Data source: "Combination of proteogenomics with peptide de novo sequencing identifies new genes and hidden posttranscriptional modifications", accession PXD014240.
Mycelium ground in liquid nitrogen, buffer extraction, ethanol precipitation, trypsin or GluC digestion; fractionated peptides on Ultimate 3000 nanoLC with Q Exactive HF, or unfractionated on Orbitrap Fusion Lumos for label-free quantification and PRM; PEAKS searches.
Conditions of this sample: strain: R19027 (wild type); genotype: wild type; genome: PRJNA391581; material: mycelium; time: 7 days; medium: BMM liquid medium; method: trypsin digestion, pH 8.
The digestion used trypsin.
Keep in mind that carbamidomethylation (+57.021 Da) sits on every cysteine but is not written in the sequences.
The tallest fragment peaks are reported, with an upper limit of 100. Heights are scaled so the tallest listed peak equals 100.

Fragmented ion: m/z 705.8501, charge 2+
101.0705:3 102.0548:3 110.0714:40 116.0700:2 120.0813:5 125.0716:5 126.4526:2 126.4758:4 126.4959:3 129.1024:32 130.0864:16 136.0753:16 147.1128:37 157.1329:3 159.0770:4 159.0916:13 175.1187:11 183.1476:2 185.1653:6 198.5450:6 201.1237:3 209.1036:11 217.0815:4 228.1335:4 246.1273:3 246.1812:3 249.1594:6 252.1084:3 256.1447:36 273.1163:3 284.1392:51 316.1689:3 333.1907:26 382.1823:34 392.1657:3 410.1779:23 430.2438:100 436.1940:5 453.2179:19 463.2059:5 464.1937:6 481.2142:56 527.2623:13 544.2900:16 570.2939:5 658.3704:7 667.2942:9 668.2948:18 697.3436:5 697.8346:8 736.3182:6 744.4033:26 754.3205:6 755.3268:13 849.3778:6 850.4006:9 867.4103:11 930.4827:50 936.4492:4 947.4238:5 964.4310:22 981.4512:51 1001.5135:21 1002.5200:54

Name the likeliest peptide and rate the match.
TGNHAWSLNPWK
Conf.: firm

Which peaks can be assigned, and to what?
147.1128 y1; 333.1907 y2; 430.2438 y3; 544.2900 y4; 744.4033 y6; 930.4827 y7; 1001.5135 y8; 159.0770 b2; 273.1163 b3; 410.1779 b4; 481.2142 b5; 667.2942 b6; 754.3205 b7; 867.4103 b8; 981.4512 b9; 129.1024 y1-H2O; 130.0864 y1-NH3; 316.1689 y2-NH3; 527.2623 y4-NH3; 392.1657 b4-H2O; 463.2059 b5-H2O; 464.1937 b5-NH3; 736.3182 b7-H2O; 964.4310 b9-NH3; 382.1823 a4; 453.2179 a5; 201.1237 internal SL; 209.1036 internal HA; 228.1335 internal LN; 252.1084 internal NH; 256.1447 internal PW-CO; 284.1392 internal PW; 110.0714 immonium H; 159.0916 immonium W

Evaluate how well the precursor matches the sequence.
We calculate m/z 705.8493, so the error is +1.1 ppm.